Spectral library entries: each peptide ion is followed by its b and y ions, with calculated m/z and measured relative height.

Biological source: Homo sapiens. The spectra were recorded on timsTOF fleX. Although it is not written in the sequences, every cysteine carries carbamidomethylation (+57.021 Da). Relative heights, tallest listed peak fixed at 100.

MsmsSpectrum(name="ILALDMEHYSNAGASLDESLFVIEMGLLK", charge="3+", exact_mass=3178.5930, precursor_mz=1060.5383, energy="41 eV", ions={657.364: (12, "b6"), 847.458: (61, "y15++"), 901.425: (43, "b17++"), 902.538: (78, "y8"), 923.466: (64, "b8"), 947.006: (50, "y18++"), 965.946: (61, "b18++"), 1009.462: (100, "b19++"), 1049.606: (72, "y9"), 1066.004: (52, "b20++"), 1129.075: (60, "y21++"), 1139.538: (46, "b21++"), 1162.690: (50, "y10")})

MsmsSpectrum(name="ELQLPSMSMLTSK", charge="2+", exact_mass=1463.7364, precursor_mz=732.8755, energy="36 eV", ions={666.349: (14, "y6"), 884.422: (8, "y8"), 981.474: (100, "y9"), 1094.558: (16, "y10"), 1222.617: (17, "y11")})

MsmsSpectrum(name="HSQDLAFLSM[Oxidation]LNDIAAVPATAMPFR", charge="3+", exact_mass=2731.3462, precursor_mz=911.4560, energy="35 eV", ions={799.373: (18, "b7"), 867.439: (4, "y16++"), 872.422: (3, "b16++"), 890.455: (84, "y8"), 910.955: (12, "y17++"), 912.457: (26, "b8"), 921.956: (100, "b17++"), 967.497: (17, "y18++"), 970.483: (21, "b18++"), 989.524: (57, "y9"), 999.489: (30, "b9"), 1041.031: (14, "y19++"), 1056.525: (28, "b20++"), 1060.561: (43, "y10"), 1076.550: (9, "y20++"), 1092.044: (17, "b21++"), 1131.598: (13, "y11"), 1146.525: (19, "b10"), 1157.564: (21, "b22++"), 1244.682: (18, "y12")})

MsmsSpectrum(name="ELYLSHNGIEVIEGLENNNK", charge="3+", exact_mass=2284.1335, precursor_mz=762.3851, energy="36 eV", ions={857.415: (35, "b7"), 914.437: (69, "b8"), 917.432: (18, "y8"), 940.479: (100, "y17++"), 1013.000: (91, "b18++"), 1022.011: (91, "y18++"), 1027.521: (46, "b9"), 1030.516: (93, "y9"), 1156.563: (91, "b10")})

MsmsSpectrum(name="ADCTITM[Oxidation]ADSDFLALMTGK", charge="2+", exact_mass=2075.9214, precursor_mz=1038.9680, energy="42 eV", ions={561.234: (66, "b5"), 662.281: (33, "b6"), 880.354: (36, "b8"), 880.496: (62, "y8"), 995.381: (86, "b9"), 995.523: (100, "y9"), 1082.555: (69, "y10"), 1197.582: (84, "y11"), 1268.619: (55, "y12")})

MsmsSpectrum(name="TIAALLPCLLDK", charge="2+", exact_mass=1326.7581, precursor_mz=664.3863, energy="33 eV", ions={375.224: (13, "y3"), 648.339: (13, "y5"), 745.391: (28, "y6"), 858.475: (28, "y7"), 971.559: (100, "y8"), 1042.597: (35, "y9"), 1113.634: (83, "y10")})

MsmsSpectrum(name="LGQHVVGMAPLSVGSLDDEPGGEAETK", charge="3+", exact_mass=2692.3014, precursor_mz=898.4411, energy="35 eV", ions={634.304: (50, "y6"), 645.355: (44, "b13++"), 674.299: (21, "y13++"), 717.382: (60, "b15++"), 752.344: (76, "y15++"), 788.378: (29, "y8"), 831.438: (28, "b17++"), 888.951: (58, "b18++"), 893.466: (59, "b9"), 900.929: (75, "y18++"), 917.421: (42, "y9"), 936.447: (47, "y19++"), 953.472: (100, "b19++"), 990.519: (26, "b10"), 1030.510: (74, "b21++"), 1032.448: (32, "y10"), 1080.012: (32, "y22++"), 1103.603: (24, "b11"), 1123.542: (60, "b23++"), 1147.475: (47, "y11"), 1190.635: (32, "b12")})

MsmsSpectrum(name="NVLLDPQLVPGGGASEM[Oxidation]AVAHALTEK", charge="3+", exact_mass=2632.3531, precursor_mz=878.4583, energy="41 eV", ions={780.425: (29, "b7"), 821.399: (60, "y17++"), 870.933: (45, "y18++"), 893.509: (100, "b8"), 927.475: (48, "y19++"), 939.526: (63, "y9"), 991.504: (35, "y20++"), 992.578: (60, "b9"), 1040.031: (51, "y21++"), 1089.630: (55, "b10"), 1097.544: (49, "y22++"), 1154.086: (40, "y23++")})

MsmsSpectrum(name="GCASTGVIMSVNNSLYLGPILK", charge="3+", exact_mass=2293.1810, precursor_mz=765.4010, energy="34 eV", ions={477.176: (19, "b5"), 803.503: (21, "y7"), 877.391: (21, "b9"), 916.587: (100, "y8"), 960.037: (51, "y18++"), 964.423: (21, "b10"), 1003.553: (92, "y19++"), 1003.619: (92, "y9"), 1063.491: (58, "b11"), 1117.662: (21, "y10"), 1231.704: (47, "y11")})

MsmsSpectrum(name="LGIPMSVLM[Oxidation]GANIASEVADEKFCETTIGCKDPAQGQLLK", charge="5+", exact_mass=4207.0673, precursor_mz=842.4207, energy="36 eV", ions={811.475: (13, "b8"), 854.509: (56, "y8"), 958.510: (100, "b9"), 969.536: (29, "y9"), 1015.531: (19, "b10"), 1033.506: (36, "y18++"), 1086.569: (15, "b11")})

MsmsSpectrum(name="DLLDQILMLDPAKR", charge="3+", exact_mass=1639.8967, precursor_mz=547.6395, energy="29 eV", ions={585.288: (69, "b5"), 830.455: (22, "y7"), 942.496: (22, "b8"), 943.539: (100, "y8"), 1056.623: (78, "y9")})

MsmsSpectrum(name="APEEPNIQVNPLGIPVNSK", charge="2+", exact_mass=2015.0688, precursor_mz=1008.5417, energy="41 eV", ions={638.278: (88, "b6"), 751.362: (100, "b7"), 924.551: (58, "y9"), 978.489: (72, "b9"), 1038.594: (86, "y10"), 1092.532: (53, "b10")})